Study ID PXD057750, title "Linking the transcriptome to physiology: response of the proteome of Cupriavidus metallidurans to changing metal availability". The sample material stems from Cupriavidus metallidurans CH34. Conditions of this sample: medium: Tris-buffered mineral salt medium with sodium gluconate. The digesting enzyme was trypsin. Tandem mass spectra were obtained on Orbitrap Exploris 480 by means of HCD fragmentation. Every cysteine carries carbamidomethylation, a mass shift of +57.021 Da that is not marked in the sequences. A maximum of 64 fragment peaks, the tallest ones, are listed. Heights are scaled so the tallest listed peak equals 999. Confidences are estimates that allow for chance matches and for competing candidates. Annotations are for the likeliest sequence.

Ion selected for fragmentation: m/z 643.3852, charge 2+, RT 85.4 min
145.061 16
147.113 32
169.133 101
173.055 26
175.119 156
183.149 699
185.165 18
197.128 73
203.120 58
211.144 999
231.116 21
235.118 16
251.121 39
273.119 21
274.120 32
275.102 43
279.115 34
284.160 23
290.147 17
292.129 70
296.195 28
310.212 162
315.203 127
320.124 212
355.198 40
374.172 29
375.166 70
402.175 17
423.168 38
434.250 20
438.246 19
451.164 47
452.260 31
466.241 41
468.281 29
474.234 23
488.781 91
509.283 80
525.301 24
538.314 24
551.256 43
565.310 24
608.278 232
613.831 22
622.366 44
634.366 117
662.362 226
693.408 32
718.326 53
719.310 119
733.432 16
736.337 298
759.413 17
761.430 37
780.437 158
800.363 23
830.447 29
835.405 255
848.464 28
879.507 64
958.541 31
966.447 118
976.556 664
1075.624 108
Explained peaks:
  147.113 y1
  315.203 y3
  452.260 y4
  509.283 y5
  622.366 y6
  693.408 y7
  780.437 y8
  879.507 y9
  976.556 y10
  488.781 y10(2+)
  1075.624 y11
  538.314 y11(2+)
  211.144 b2
  310.212 b3
  434.250 y4-H2O
  958.541 y10-H2O
  183.149 a2
  169.133 int(VP-CO)
  197.128 int(VP)
  235.118 int(HP)
  284.160 int(PVS)
  296.195 int(VPV)
  355.198 int(PVSA)
  468.281 int(PVSAI)
  525.301 int(PVSAIG)
Sequence: PIVPVSAIGHPAK
Chance of being right: 0.99
Formula: C60H100N16O15
Calculated mass: 1284.7554 Da
Error: +0.3 ppm
Explained intensity: 58%
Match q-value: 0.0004
Organism: Cupriavidus metallidurans
Peptide ends: one end was not made by the enzyme